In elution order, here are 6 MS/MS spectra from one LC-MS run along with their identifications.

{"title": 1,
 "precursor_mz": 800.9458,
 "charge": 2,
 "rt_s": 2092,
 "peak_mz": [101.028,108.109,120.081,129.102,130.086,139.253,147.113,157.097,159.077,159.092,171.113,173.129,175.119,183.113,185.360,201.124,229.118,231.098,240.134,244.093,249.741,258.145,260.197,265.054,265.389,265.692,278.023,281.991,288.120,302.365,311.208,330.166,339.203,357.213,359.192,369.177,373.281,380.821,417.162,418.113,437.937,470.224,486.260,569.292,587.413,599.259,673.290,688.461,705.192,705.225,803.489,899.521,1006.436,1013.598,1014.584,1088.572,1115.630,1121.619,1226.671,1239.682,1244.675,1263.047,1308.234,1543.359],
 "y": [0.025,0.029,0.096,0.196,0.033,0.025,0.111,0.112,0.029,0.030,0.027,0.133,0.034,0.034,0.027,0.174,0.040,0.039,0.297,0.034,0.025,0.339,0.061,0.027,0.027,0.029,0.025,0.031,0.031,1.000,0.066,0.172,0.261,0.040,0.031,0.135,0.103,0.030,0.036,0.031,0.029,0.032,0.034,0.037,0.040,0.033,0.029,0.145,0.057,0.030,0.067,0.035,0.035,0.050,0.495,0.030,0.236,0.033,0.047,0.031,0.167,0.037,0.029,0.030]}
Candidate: GVTVETPNN(+0.98)TTILLK
Confidence: 0.98
Assignments: 129.102: a(2), 130.086: y(1)-17, 147.113: y(1), 157.097: b(2), 173.129: internal VT-28, 183.113: internal VT-18, 201.124: internal VT, 229.118: internal VE, 231.098: internal ET, 240.134: b(3)-18, 258.145: b(3), 260.197: y(2), 330.166: internal TVE, 339.203: b(4)-18, 357.213: b(4), 373.281: y(3), 486.260: b(5), 569.292: b(6)-18, 587.413: y(5), 688.461: y(6), 803.489: y(7), 899.521: y(8)-18, 1014.584: y(9), 1115.630: y(10), 1226.671: y(11)-18, 1244.675: y(11)

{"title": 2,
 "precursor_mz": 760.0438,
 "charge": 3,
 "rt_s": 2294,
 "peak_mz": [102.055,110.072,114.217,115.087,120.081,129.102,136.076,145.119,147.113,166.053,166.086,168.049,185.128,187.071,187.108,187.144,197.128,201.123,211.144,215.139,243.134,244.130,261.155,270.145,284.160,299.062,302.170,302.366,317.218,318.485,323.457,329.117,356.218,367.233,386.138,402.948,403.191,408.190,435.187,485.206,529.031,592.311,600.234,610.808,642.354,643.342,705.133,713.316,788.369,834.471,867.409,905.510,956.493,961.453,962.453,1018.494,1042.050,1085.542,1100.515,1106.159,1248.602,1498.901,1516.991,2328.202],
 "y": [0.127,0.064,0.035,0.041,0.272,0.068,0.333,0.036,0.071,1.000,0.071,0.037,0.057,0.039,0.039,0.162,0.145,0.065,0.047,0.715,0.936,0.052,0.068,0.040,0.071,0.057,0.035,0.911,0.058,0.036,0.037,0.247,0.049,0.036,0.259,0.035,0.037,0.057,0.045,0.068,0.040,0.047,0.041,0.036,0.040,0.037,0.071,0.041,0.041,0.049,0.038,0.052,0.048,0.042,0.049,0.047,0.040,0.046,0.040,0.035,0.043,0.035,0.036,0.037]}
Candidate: LEITSLNEEYEHLNALM(+15.99)NK selected as M+1
Confidence: 0.99
Assignments: 102.055: E immonium, 110.072: H immonium, 129.102: y(1)-18, 136.076: Y immonium, 147.113: y(1), 215.139: a(2), 243.134: b(2), 244.130: y(2)-17, 261.155: y(2), 284.160: internal ITS-18, 302.170: internal ITS, 356.218: b(3), 408.190: y(3), 592.311: y(5), 642.354: y(6)-64, 867.409: y(14)^2, 956.493: y(8), 961.453: y(16)^2, 1085.542: y(9), 1248.602: y(10)

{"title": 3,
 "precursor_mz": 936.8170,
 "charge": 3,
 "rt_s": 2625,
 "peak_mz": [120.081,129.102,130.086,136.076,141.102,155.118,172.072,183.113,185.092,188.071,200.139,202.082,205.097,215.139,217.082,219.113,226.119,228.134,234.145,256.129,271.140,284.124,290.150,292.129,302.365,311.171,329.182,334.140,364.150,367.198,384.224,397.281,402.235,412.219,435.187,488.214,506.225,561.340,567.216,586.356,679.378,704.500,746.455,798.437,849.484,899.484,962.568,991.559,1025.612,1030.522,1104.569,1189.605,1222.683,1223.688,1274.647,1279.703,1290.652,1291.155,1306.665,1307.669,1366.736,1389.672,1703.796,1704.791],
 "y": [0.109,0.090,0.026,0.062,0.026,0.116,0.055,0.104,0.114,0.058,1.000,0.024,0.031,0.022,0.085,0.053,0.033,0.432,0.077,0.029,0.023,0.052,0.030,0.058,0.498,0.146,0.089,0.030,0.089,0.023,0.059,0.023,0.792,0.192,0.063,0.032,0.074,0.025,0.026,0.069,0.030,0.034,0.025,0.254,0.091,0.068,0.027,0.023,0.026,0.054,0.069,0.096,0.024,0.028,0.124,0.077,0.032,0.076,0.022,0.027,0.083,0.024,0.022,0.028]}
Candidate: NITTPTLIIHAQDDPFMTPDAIPASK selected as M+1
Confidence: 0.90
Assignments: 120.081: F immonium, 129.102: y(1)-18, 130.086: y(1)-17, 200.139: a(2), 215.139: internal IT, 228.134: b(2), 234.145: y(2), 256.129: internal PAS, 284.124: internal PDA, 311.171: b(3)-18, 329.182: b(3), 384.224: y(4)-18, 402.235: y(4), 412.219: b(4)-18, 586.356: y(6), 798.437: y(8), 899.484: y(9), 1030.522: y(10), 1189.605: y(22)^2, 1274.647: y(12), 1290.652: y(24)^2, 1291.155: y(24)^2 M+1, 1389.672: y(13), 1703.796: y(16), 1704.791: y(16) M+1

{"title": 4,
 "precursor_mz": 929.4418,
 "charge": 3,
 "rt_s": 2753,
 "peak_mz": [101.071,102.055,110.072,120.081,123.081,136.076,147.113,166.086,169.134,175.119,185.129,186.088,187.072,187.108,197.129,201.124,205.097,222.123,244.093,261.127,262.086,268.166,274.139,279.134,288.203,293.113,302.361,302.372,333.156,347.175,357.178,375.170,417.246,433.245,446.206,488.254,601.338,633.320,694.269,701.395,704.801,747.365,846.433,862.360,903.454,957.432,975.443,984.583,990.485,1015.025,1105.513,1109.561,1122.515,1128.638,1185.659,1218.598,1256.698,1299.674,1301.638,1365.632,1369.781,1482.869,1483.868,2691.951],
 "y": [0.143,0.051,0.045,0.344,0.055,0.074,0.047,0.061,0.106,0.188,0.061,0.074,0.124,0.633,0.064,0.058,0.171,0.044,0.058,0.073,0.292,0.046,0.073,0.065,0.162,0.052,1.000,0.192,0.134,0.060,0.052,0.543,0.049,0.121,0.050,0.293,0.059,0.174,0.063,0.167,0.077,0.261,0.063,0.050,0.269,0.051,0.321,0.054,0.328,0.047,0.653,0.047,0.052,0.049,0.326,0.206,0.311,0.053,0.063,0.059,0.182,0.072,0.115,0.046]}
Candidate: FGEGTSDPAIFGQLM(+15.99)IDSGVNSEEIR selected as M+1
Confidence: 0.99
Assignments: 101.071: Q immonium, 102.055: E immonium, 120.081: F immonium, 175.119: y(1), 205.097: b(2), 244.093: internal GEG, 288.203: y(2), 333.156: internal FGQ, 417.246: y(3), 446.206: internal GQLM(+15.99), 633.320: y(5), 694.269: b(7), 747.365: y(6), 846.433: y(7), 862.360: b(9), 903.454: y(8), 957.432: b(10)-18, 975.443: b(10), 990.485: y(9), 1105.513: y(10), 1122.515: b(11), 1218.598: y(11), 1301.638: y(12)-64, 1365.632: y(12)

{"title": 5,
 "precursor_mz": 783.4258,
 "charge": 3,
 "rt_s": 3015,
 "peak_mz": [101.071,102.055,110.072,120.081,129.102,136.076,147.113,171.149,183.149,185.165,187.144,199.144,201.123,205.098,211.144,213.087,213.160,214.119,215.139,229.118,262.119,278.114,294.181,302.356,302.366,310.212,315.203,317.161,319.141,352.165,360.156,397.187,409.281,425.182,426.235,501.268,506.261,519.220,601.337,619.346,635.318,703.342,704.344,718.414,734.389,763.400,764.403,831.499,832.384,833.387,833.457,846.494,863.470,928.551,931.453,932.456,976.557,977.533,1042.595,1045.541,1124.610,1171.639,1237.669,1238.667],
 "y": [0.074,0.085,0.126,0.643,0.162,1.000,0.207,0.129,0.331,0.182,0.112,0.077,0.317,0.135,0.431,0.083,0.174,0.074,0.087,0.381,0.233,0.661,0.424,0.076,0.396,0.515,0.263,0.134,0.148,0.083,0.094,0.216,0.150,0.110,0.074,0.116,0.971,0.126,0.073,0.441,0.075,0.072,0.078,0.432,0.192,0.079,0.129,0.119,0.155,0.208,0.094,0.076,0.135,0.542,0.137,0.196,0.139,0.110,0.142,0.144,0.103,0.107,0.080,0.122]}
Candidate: GGYFPLVVSGTVENPIVLPDFK
Confidence: 0.99
Assignments: 102.055: E immonium, 120.081: F immonium, 129.102: y(1)-18, 136.076: Y immonium, 147.113: y(1), 171.149: internal VV-28, 183.149: internal PL-28, 185.165: internal LV-28, 199.144: internal VV, 201.123: internal TV, 211.144: internal PL, 213.087: internal PD, 213.160: internal LV, 229.118: internal VE, 278.114: b(3), 294.181: y(2), 310.212: internal PLV, 360.156: internal PDF, 397.187: a(4), 409.281: internal PLVV, 425.182: b(4), 506.261: y(4), 601.337: y(5)-18, 619.346: y(5), 635.318: b(6), 718.414: y(6), 734.389: b(7), 831.499: y(7), 833.457: b(8), 928.551: y(8), 1042.595: y(9), 1171.639: y(10)

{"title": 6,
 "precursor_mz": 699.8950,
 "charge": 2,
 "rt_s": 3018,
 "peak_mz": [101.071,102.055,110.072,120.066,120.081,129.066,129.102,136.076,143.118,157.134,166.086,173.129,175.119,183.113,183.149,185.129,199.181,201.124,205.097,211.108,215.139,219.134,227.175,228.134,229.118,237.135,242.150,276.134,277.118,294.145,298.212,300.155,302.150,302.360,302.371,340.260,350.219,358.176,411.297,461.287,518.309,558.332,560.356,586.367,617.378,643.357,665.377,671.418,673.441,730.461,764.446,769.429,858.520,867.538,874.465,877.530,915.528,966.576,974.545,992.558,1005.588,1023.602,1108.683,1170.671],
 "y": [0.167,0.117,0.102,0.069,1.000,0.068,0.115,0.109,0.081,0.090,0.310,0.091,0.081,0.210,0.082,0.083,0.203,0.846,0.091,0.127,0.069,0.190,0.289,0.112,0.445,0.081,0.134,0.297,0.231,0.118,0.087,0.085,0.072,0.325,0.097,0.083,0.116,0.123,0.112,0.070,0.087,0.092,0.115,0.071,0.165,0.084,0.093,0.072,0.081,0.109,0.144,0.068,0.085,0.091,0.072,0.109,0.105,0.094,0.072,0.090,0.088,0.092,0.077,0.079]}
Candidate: EVFGPILHVIQF
Confidence: 0.99
Assignments: 101.071: Q immonium, 102.055: a(1), 110.072: H immonium, 120.081: F immonium, 166.086: y(1), 199.181: internal IL-28, 201.124: a(2), 205.097: internal FG, 211.108: b(2)-18, 227.175: internal IL, 229.118: b(2), 237.135: internal HV, 242.150: internal IQ, 276.134: y(2)-18, 277.118: y(2)-17, 294.145: y(2), 302.150: internal FGP, 350.219: internal LHV, 358.176: b(3)-18, 461.287: internal PILH, 560.356: internal PILHV, 673.441: internal PILHVI, 966.576: y(8), 974.545: b(9)-18, 992.558: b(9), 1023.602: y(9), 1170.671: y(10)

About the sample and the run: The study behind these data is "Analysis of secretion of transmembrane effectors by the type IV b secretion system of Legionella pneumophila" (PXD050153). Sample origin: Legionella pneumophila. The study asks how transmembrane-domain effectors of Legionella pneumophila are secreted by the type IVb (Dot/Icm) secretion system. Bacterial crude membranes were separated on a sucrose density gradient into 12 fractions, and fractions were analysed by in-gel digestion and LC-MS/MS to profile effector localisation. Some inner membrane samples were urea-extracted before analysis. Protease: trypsin. The peptide ions were fragmented by HCD; the mass spectrometer was Q Exactive.